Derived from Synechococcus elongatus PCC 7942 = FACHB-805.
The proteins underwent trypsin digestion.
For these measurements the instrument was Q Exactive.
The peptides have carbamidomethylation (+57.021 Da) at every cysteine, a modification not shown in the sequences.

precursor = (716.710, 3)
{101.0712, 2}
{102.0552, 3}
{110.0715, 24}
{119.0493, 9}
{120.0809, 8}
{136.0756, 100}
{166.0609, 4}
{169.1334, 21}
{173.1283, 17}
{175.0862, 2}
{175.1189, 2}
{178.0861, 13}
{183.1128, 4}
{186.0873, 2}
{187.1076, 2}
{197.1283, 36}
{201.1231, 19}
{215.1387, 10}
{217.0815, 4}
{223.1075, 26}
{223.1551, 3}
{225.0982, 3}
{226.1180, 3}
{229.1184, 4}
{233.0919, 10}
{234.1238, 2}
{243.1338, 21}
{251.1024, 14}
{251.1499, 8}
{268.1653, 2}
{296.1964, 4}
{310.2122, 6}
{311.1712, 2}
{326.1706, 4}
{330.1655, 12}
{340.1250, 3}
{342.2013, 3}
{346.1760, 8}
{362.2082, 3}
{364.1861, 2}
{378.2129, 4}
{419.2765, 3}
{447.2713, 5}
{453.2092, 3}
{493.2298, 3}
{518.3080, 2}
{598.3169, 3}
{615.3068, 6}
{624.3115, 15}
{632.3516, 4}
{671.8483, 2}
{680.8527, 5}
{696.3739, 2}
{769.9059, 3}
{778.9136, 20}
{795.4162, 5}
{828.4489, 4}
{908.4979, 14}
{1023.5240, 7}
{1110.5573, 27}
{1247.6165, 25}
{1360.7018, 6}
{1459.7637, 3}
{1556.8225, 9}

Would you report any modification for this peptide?
No, none to report.

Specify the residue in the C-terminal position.
F = phenylalanine.

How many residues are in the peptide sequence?
Number of residues: 18.

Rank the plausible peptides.
YSLEVPVIHSDLYNRPVF
Match confidence: 99%

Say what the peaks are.
102.0552: imm E; 110.0715: imm H; 120.0809: imm F; 136.0756: imm Y; 169.1334: int. VP-CO; 173.1283: int. SL-CO; 183.1128: int. SL-H2O; 197.1283: int. VP; 201.1231: int. SL; 215.1387: int. LE-CO; 223.1075: a2; 223.1551: int. IH-CO; 225.0982: int. HS; 229.1184: int. EV; 233.0919: b2-H2O; 243.1338: int. LE; 251.1024: b2; 251.1499: int. IH; 296.1964: int. VPV; 310.2122: int. PVI; 326.1706: int. EVP; 330.1655: int. SLE; 340.1250: int. HSD; 342.2013: int. LEV; 346.1760: b3-H2O; 362.2082: y3; 364.1861: b3; 447.2713: int. PVIH; 453.2092: int. IHSD; 493.2298: b4; 518.3080: y4; 615.3068: y10-H2O^2; 624.3115: y10^2; 632.3516: y5; 671.8483: y11-H2O^2; 680.8527: y11^2; 769.9059: y13-H2O^2; 778.9136: y13^2; 795.4162: y6; 828.4489: y14^2; 908.4979: y7; 1023.5240: y8; 1110.5573: y9; 1247.6165: y10; 1360.7018: y11; 1459.7637: y12; 1556.8225: y13

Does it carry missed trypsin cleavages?
Missed sites: 0.

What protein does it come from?
DUF2971 domain-containing protein (Synpcc7942_0761, Q31Q76), residues 225 to 242.